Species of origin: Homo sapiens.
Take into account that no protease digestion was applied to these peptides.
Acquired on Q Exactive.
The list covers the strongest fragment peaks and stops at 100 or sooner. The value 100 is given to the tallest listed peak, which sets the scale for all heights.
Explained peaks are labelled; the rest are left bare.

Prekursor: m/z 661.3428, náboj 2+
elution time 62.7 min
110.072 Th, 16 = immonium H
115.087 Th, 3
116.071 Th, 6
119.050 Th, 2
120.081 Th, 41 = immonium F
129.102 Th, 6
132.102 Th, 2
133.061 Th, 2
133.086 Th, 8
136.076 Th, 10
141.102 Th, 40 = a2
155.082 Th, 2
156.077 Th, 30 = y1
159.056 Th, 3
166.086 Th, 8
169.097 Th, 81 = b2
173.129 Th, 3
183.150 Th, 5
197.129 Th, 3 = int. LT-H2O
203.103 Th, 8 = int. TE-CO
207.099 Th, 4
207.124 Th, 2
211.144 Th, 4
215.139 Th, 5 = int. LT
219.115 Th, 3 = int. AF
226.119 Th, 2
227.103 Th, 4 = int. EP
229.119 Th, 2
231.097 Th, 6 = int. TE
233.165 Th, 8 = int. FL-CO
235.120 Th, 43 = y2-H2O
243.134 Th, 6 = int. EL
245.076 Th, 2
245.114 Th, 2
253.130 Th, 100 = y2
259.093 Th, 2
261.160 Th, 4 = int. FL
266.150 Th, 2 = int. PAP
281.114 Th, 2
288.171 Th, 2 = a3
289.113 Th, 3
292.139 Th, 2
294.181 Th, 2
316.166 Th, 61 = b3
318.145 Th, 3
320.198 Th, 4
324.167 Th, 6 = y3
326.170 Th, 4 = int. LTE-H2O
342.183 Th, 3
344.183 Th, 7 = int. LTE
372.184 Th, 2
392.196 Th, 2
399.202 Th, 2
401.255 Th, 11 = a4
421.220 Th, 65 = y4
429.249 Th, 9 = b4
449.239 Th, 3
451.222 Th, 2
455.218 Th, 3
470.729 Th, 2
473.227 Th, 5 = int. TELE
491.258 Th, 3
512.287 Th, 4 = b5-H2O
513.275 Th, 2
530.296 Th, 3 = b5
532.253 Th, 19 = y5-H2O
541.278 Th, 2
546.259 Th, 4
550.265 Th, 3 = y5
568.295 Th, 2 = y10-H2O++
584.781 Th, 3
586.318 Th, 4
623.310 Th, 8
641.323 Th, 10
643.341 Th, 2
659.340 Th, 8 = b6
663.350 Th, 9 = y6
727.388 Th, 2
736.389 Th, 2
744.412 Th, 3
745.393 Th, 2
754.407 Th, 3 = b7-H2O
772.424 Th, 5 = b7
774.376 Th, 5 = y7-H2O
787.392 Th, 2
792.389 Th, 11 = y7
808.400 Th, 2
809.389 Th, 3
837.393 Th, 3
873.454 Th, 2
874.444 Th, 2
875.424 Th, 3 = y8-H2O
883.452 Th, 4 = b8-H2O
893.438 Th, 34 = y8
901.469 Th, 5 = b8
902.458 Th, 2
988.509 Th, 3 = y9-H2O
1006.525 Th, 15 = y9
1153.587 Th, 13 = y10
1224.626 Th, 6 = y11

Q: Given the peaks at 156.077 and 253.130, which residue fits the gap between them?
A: The gap equals 97.053 and corresponds to proline (P), which has a residue mass of 97.053.

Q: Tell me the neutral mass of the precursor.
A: The neutral mass is 1320.671 Da, from (m/z − 1.00728) × 2.

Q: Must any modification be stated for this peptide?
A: No.

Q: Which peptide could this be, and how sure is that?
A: PAFLTELEPAPH
Conf.: almost certain, 99%